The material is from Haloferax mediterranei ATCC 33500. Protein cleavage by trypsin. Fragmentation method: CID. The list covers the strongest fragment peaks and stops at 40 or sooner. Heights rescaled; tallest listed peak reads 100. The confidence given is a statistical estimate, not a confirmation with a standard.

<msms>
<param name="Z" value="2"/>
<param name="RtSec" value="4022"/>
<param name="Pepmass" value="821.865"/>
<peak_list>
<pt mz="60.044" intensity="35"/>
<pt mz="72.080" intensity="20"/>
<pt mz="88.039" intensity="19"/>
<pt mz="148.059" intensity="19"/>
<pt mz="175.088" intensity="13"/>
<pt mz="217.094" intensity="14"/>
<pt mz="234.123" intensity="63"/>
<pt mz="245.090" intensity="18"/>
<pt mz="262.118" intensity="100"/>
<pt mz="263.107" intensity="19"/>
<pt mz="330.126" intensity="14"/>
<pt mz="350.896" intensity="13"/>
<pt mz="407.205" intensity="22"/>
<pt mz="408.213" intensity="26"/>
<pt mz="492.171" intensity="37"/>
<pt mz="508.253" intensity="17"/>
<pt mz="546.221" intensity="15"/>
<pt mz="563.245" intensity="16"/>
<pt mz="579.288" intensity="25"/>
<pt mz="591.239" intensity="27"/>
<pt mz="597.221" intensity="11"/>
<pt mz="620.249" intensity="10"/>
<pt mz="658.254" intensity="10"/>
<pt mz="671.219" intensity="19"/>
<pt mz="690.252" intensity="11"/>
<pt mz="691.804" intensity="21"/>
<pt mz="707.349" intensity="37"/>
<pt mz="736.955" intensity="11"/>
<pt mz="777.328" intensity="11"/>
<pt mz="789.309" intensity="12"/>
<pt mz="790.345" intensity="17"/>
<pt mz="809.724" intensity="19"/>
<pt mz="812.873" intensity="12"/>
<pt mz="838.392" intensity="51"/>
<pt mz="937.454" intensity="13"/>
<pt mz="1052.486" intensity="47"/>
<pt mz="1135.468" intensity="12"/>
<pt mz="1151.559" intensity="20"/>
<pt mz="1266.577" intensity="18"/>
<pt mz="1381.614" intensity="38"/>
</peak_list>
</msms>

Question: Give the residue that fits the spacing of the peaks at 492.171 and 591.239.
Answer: Spacing 99.068 -> valine (V), residue mass 99.068.

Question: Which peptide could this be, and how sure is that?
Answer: NFDDVDVMQATTMR
Reliability: firm, 99%

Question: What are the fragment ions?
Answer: 262.118 = b2, 234.123 = a2, 838.392 = y7, 1052.486 = y9, 1381.614 = y12, 707.349 = y6, 492.171 = b4, 591.239 = b5, 579.288 = y5, 407.205 = y3, 1151.559 = y10, 72.080 = immonium V, 88.039 = immonium D, 245.090 = b2-NH3, 1266.577 = y11, 508.253 = y4, 563.245 = a5, 330.126 = internal DDV, 937.454 = y8, 1135.468 = b10

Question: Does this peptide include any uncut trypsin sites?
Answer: It has none.

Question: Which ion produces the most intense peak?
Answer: m/z 262.118 corresponds to b2, i.e. the first 2 residues (NF), charge 1+.

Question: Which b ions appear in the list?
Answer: b2, b4, b5 and b10.